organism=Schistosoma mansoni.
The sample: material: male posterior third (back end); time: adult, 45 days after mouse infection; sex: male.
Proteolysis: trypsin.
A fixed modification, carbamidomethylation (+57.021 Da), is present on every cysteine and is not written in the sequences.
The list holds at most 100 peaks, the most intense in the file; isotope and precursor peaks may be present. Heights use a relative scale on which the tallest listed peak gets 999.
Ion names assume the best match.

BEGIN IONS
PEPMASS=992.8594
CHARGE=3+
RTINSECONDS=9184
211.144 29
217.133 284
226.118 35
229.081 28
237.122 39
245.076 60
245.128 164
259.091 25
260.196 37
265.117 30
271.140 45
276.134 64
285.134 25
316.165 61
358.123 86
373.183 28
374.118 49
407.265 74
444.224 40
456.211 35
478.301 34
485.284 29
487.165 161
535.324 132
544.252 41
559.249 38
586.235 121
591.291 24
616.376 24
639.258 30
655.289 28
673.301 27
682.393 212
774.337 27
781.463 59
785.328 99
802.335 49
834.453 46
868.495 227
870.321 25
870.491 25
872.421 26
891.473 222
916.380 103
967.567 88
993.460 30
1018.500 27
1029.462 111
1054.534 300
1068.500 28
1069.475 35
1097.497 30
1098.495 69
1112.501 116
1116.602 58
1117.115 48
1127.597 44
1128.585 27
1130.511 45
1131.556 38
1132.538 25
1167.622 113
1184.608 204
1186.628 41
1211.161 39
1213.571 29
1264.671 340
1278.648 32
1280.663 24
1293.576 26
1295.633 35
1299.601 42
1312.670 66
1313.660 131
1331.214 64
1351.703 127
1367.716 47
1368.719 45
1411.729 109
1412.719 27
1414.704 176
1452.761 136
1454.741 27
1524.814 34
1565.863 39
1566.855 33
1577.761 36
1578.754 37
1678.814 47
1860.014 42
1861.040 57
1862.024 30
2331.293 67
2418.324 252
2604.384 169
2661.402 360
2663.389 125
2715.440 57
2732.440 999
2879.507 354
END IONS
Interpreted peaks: 616.376 y6, 834.453 y8 +SM, 891.473 y9 +G, 1054.534 y10 +Y, 1167.622 y11 +I, 1264.671 y12 +P, 1351.703 y13 +S, 1452.761 y14 +T, 1861.040 y18, 1116.602 y21++ +SQR, 2331.293 y22 +V, 2418.324 y23 +S, 2604.384 y25 +GE, 2661.402 y26 +G, 1331.214 y26++, 2732.440 y27 +A, 2879.507 y28 +F, 245.128 b2 +PF, 316.165 b3 +A, 373.183 b4 +G, 559.249 b6 +GE, 1312.670 b13, 1411.729 b14 +V, 1524.814 b15 +I, 2715.440 y27-NH3, 1295.633 b13-NH3, 217.133 a2, 211.144 internal PI, 276.134 internal FAG
Possible peptides:
1. PFAGGESVSQRPVVITSPIYGSMTGIIGR | high
Modified residues: none
Molecular formula: C132H214N36O40S
Calculated monoisotopic mass: 2975.5539 Da
Error: +0.8 ppm
Matched intensity: 53%
Bond coverage: 18 of 28
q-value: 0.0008
Species: Schistosoma mansoni